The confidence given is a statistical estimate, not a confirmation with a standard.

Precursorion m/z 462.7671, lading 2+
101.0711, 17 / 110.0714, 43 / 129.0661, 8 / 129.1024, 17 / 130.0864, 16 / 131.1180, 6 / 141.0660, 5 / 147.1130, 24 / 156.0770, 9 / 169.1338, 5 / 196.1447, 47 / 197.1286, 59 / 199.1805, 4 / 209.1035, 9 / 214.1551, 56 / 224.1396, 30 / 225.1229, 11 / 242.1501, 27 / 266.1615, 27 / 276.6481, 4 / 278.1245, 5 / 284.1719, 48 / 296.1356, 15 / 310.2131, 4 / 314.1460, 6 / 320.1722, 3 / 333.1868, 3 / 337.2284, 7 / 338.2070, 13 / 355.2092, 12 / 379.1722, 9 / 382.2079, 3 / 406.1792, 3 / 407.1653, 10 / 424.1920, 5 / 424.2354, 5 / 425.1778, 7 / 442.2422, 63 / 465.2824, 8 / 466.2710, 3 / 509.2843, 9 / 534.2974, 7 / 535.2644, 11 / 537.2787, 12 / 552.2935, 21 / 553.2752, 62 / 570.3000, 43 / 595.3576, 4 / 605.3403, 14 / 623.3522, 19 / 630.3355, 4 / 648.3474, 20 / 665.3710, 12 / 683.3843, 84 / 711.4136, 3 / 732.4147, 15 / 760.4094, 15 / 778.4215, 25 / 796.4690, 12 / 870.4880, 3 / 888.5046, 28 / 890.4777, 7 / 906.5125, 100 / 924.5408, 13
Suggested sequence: QLLQSAHK [secure]
Modified residues: none
Theoretical neutral mass: 923.5189 Da
Mass error: +0.8 ppm
Intensity explained: 63%
Residues whose order the peaks leave open: none
Assigned peaks:
101.07,a1+
110.07,imm H
129.10,y1-H2O+
130.09,y1-NH3+
147.11,y1+
209.10,int(AH)
214.16,a2+
224.14,b2-H2O+
225.12,b2-NH3+
242.15,b2+
266.16,y2-H2O+
276.65,y5-H2O++
278.12,int(SAH-H2O)
284.17,y2+
296.14,int(SAH)
333.19,y6-H2O++
338.21,b3-NH3+
355.21,y3+
424.19,int(QSAH)
424.24,y4-H2O+
442.24,y4+
465.28,b4-H2O+
466.27,b4-NH3+
552.29,y5-H2O+
553.28,y5-NH3+
570.30,y5+
623.35,b6-H2O+
665.37,y6-H2O+
683.38,y6+
760.41,b7-H2O+
778.42,b7+
796.47,y7+

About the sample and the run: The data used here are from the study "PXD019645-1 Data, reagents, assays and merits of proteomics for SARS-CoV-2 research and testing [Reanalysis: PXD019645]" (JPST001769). Digest: trypsin. The mass spectrometer used for acquisition was Orbitrap Fusion Lumos.